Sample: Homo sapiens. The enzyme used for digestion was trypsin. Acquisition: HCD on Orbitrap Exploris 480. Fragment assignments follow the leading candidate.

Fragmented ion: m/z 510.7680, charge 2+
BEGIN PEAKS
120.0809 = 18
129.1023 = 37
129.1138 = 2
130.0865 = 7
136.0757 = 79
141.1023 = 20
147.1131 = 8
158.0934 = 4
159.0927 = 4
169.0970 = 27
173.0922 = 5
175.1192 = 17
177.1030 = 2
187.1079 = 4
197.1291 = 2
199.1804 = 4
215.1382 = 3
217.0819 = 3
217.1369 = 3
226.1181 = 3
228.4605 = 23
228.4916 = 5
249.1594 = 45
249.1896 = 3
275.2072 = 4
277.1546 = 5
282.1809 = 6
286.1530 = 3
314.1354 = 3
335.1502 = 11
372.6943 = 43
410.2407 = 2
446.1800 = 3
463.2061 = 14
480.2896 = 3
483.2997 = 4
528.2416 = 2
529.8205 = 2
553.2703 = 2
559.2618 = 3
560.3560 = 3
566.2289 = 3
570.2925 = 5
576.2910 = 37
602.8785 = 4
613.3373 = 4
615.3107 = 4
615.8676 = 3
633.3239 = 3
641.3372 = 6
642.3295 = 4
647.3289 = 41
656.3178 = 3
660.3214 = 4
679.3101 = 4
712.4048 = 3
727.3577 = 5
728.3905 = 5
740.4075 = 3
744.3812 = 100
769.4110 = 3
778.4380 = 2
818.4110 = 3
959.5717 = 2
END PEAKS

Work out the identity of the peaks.
744.3812 is y7+; 136.0757 is immonium Y; 249.1594 is a2+; 372.6943 is y7++; 647.3289 is y6+; 576.2910 is y5+; 169.0970 is internal PA; 141.1023 is internal PA-CO; 175.1192 is y1+; 463.2061 is y4+; 335.1502 is y3+; 282.1809 is internal LPA; 277.1546 is b2+; 727.3577 is y7-NH3+; 158.0934 is y1-NH3+; 446.1800 is y4-NH3+; 559.2618 is y5-NH3+; 410.2407 is internal PALQ; 129.1138 is immonium R

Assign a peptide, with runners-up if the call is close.
YLPALQGCR
Est. probability: 99%
Competing matches: none

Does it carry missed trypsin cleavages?
None were missed.